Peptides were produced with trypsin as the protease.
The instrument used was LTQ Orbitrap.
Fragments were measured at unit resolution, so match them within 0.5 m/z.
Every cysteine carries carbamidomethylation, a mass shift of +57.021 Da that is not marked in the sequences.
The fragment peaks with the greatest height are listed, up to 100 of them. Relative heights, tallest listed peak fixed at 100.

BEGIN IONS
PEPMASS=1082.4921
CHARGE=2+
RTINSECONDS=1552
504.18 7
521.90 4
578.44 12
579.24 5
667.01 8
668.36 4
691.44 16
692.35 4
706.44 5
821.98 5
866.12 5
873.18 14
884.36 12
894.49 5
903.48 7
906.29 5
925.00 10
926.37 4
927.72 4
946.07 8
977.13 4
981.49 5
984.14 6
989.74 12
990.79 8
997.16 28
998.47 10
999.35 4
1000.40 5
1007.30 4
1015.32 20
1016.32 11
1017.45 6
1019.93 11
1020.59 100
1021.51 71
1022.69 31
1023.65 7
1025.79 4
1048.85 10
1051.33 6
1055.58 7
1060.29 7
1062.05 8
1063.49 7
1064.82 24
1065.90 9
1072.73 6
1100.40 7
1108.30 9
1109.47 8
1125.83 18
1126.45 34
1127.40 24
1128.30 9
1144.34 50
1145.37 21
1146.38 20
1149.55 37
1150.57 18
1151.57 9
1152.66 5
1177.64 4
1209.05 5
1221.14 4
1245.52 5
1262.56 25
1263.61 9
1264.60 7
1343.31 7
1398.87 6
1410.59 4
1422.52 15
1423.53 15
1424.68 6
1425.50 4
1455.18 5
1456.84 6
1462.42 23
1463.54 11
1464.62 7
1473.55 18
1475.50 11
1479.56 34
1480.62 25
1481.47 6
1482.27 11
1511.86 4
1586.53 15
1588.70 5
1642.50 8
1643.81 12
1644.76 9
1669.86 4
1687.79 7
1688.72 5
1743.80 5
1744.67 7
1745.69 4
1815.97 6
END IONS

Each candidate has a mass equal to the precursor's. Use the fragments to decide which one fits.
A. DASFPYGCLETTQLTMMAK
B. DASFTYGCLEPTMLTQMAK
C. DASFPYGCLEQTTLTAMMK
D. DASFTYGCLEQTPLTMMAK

Option B, DASFTYGCLEPTMLTQMAK. Matched b and y fragment ions: 5 for A, 19 for B, 3 for C and 14 for D.

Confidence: high
Matched peaks:
m/z 504.18: b5-18
m/z 578.44: y5
m/z 691.44: y6
m/z 692.35: y6 13C
m/z 821.98: y14^2
m/z 884.36: b8-18
m/z 906.29: y8-17
m/z 946.07: y16^2
m/z 989.74: y17^2
m/z 1015.32: b9
m/z 1016.32: b9 13C
m/z 1020.59: y9
m/z 1021.51: y9 13C
m/z 1126.45: b10-18
m/z 1127.40: b10-18 13C
m/z 1144.34: b10
m/z 1145.37: b10 13C
m/z 1149.55: y10
m/z 1150.57: y10 13C
m/z 1245.52: y11-17
m/z 1262.56: y11
m/z 1263.61: y11 13C
m/z 1422.52: y12
m/z 1423.53: y12 13C
m/z 1473.55: b13
m/z 1479.56: y13
m/z 1480.62: y13 13C
m/z 1586.53: b14
m/z 1642.50: y14
m/z 1687.79: b15
m/z 1688.72: b15 13C
m/z 1743.80: y15